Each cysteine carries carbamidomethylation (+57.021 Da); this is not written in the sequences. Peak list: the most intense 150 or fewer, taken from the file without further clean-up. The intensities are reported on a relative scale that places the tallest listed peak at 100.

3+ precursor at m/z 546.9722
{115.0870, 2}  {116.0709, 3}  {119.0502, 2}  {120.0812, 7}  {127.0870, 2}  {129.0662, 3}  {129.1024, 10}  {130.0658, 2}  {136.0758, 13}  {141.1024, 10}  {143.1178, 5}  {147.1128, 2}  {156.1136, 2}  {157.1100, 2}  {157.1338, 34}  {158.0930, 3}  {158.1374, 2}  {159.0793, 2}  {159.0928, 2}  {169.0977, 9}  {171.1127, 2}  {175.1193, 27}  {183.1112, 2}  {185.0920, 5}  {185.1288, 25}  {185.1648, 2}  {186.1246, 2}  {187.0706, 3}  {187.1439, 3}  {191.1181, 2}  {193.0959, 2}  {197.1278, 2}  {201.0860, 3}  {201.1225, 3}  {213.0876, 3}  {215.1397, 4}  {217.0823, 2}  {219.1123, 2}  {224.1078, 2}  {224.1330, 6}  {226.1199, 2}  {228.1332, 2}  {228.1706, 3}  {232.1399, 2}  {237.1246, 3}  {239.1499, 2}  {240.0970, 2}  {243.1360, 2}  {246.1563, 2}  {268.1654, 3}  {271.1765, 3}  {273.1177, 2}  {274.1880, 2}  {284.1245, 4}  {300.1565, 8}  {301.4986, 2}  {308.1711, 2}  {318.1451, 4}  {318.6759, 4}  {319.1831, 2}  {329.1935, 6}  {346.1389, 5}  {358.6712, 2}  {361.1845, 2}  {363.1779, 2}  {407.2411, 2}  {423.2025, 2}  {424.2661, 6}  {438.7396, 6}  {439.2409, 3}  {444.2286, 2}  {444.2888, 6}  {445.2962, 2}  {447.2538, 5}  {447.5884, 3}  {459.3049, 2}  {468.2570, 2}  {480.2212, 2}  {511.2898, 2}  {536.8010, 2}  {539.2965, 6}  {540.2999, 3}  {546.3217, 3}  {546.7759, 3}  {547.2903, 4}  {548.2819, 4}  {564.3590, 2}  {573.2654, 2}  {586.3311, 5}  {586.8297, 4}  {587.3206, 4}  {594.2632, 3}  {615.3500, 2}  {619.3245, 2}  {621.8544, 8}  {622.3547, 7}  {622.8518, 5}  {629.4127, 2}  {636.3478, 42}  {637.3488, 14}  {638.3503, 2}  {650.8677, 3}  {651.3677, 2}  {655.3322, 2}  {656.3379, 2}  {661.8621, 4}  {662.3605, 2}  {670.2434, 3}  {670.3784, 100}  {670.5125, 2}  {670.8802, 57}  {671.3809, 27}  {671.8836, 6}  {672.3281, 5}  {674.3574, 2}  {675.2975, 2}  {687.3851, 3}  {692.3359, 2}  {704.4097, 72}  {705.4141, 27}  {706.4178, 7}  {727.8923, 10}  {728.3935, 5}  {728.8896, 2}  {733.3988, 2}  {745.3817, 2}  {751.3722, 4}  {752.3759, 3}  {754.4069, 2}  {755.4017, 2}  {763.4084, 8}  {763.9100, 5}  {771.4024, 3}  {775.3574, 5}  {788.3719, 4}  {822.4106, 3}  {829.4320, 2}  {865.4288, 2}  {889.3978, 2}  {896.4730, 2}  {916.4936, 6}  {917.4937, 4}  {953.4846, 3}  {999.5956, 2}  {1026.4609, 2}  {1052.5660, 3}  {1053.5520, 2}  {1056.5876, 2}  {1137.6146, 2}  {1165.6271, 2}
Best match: LADPAVRPDPYGVLR
ID confidence: 0.99
Modified residues: none; Theoretical neutral mass: 1637.8889 Da; Bonds covered: 10 of 14; Protein: Putative cytochrome P450 (cyp0831, Q70AR7)
Ion assignments:
175.1193  y1+ +R
444.2888  y4+ +GVL
704.4097  y6+ +PY
916.4936  y8+ +PD
536.8010  y9++ +R
586.3311  y10++ +V
621.8544  y11++ +A
670.3784  y12++ +P
447.2538  y12+++
727.8923  y13++ +D
763.4084  y14++ +A
185.1288  b2+ +LA
300.1565  b3+ +D
468.2570  b9++
157.1100  y1-H2O+
158.0930  y1-NH3+
271.1765  y2-NH3+
687.3851  y6-NH3+
661.8621  y12-NH3++
754.4069  y14-H2O++
157.1338  a2+
141.1024  int PA-CO
143.1178  int AV-CO
169.0977  int PA
171.1127  int AV
185.0920  int DP-CO
187.0706  int AD
213.0876  int DP
268.1654  int PAV
284.1245  int ADP
318.1451  int PYG
424.2661  int PAVR
636.3478  int PAVRPD
136.0758  imm Y
158.1374  a2+ isotope
445.2962  y4+ isotope
447.5884  y12+++ isotope
586.8297  y10++ isotope
622.3547  y11++ isotope
622.8518  y11++ 2nd isotope
637.3488  int PAVRPD isotope
638.3503  int PAVRPD 2nd isotope
662.3605  y12-NH3++ isotope
670.8802  y12++ isotope
671.3809  y12++ 2nd isotope
671.8836  y12++ 3rd isotope
705.4141  y6+ isotope
706.4178  y6+ 2nd isotope
728.3935  y13++ isotope
728.8896  y13++ 2nd isotope
763.9100  y14++ isotope
917.4937  y8+ isotope

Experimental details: The analysed material came from Streptomyces peucetius subsp. caesius. Enzyme used for proteolysis: trypsin. Data were collected with HCD fragmentation on Q Exactive HF.